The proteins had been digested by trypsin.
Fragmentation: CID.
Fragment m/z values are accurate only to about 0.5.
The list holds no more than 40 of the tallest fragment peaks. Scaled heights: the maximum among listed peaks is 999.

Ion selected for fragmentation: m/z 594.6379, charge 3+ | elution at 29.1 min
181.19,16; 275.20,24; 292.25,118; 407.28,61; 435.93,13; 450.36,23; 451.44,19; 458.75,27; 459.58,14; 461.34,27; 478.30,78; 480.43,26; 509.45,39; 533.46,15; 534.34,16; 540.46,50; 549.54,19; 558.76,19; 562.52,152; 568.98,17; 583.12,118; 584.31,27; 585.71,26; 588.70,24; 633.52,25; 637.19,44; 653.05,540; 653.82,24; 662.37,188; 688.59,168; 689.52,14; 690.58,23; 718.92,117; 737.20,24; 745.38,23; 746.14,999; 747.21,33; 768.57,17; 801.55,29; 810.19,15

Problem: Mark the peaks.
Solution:
y9^2 653.05
y10^2 +A 688.59
y11^2 +D 746.14
b2 +YQ 292.25
b3 +D 407.28
b4 +A 478.30
b10^2 562.52
b2-17 275.20
b4-17 461.34

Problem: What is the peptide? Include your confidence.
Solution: YQDAPAAQFMAHK[+304.2071]
Confidence: firm, 99%